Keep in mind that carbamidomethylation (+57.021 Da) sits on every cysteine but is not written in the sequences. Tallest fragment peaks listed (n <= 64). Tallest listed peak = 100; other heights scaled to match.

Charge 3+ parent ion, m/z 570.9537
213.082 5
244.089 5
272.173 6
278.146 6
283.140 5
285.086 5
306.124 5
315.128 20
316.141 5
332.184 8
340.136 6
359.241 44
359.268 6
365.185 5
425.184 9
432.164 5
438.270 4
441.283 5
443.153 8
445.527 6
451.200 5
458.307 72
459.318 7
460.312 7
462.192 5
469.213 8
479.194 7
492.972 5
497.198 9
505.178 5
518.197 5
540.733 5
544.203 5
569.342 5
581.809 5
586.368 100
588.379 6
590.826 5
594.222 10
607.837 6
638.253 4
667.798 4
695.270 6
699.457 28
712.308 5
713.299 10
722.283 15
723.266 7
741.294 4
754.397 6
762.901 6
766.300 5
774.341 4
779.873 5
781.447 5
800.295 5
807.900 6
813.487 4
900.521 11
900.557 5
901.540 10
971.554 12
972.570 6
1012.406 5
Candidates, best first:
  GEFYNEASNLQVAIR | near certain
PTMs: none; Molecular formula: C75H115N21O25; Precursor error: +1.2 ppm; Explained intensity: 59%; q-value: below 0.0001; Neutral mass: 1709.839 Da; Stretches of unproven order: G1-E2, F3-Y4, N5-E6, A13-R15
Annotated peaks:
213.082 5 n/a
244.089 5 n/a
272.173 6 n/a
278.146 6 n/a
283.140 5 n/a
285.086 5 n/a
306.124 5 n/a
315.128 20 NEA internal
316.141 5 n/a
332.184 8 n/a
340.136 6 n/a
359.241 44 y3+
359.268 6 n/a
365.185 5 n/a
425.184 9 FYN internal
432.164 5 n/a
438.270 4 n/a
441.283 5 y4-NH3+
443.153 8 n/a
445.527 6 n/a
451.200 5 n/a
458.307 72 y4+
459.318 7 n/a
460.312 7 n/a
462.192 5 n/a
469.213 8 n/a
479.194 7 b4-H2O+
492.972 5 n/a
497.198 9 b4+
505.178 5 n/a
518.197 5 n/a
540.733 5 n/a
544.203 5 n/a
569.342 5 y5-NH3+
581.809 5 n/a
586.368 100 y5+
588.379 6 n/a
590.826 5 n/a
594.222 10 b5-NH3+
607.837 6 y11++
638.253 4 n/a
667.798 4 n/a
695.270 6 n/a
699.457 28 y6+
712.308 5 n/a
713.299 10 n/a
722.283 15 b6-H2O+
723.266 7 b6-NH3+
741.294 4 n/a
754.397 6 n/a
762.901 6 y13++
766.300 5 n/a
774.341 4 n/a
779.873 5 n/a
781.447 5 n/a
800.295 5 n/a
807.900 6 n/a
813.487 4 y7+
900.521 11 y8+
900.557 5 n/a
901.540 10 n/a
971.554 12 y9+
972.570 6 n/a
1012.406 5 b9+

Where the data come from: Species listed for the study: Homo sapiens and Sus scrofa domesticus. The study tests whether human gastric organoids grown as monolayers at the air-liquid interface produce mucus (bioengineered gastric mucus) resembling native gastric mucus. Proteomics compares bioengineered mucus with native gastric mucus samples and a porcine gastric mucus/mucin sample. Proteolysis was carried out with trypsin. Acquisition instrument: Bruker Daltonics timsTOF series.